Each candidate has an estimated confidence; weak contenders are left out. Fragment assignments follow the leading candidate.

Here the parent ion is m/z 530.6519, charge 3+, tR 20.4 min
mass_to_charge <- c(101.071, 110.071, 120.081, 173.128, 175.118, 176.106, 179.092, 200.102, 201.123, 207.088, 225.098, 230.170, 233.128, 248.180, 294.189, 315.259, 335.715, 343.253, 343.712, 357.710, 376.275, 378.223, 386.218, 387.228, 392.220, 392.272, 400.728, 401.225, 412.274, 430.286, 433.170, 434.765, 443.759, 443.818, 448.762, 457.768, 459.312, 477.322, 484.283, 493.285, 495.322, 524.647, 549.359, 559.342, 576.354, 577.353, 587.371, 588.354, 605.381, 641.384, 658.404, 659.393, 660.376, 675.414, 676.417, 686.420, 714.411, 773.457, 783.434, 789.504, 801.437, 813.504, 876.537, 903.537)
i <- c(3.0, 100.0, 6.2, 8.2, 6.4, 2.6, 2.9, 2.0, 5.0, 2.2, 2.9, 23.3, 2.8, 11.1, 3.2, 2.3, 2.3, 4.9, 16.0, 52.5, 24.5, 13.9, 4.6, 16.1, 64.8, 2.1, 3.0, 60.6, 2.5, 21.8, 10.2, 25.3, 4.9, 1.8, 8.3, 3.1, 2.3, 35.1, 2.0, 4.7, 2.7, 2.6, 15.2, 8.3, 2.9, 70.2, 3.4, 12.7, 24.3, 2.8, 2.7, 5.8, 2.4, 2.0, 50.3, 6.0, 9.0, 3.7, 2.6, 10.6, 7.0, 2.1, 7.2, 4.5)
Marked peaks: 376.28: y1+, 477.32: y2+, 605.38: y3+, 676.42: y4+, 789.50: y5+, 876.54: y6+, 343.25: b1+, 430.29: b2+, 577.35: b3+, 714.41: b4+, 357.71: b4++, 801.44: b5+, 401.23: b5++, 457.77: b6++, 493.29: b7++, 459.31: y2-H2O+, 587.37: y3-H2O+, 588.35: y3-NH3+, 294.19: y3-H2O++, 658.40: y4-H2O+, 659.39: y4-NH3+, 412.27: b2-H2O+, 559.34: b3-H2O+, 783.43: b5-H2O+, 392.22: b5-H2O++, 448.76: b6-H2O++, 484.28: b7-H2O++, 315.26: a1+, 549.36: a3+, 686.42: a4+, 524.65: prec-H2O+++, 173.13: SI-CO internal, 200.10: AQ internal, 201.12: SI internal, 207.09: HS-H2O internal, 225.10: HS internal, 101.07: immonium Q, 110.07: immonium H, 120.08: immonium F, 230.17: intact tag
Best candidate: (tmt)-LSFHSIAQTK(tmt)
Assignment confidence: confident, 99%
Explained intensity: 82%
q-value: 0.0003
Source protein: Vav guanine nucleotide exchange factor 2 (VAV2, A0A8V1AAH7)
Organism: Gallus gallus
Residues whose order the peaks leave open: none

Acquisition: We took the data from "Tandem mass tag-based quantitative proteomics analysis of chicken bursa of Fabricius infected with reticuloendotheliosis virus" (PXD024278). Species: Gallus gallus. Conditions of this sample: strain: specific-pathogen-free chicken; material: bursa of Fabricius; fraction: 5. Digestion: trypsin. Measured on Q Exactive Plus (HCD).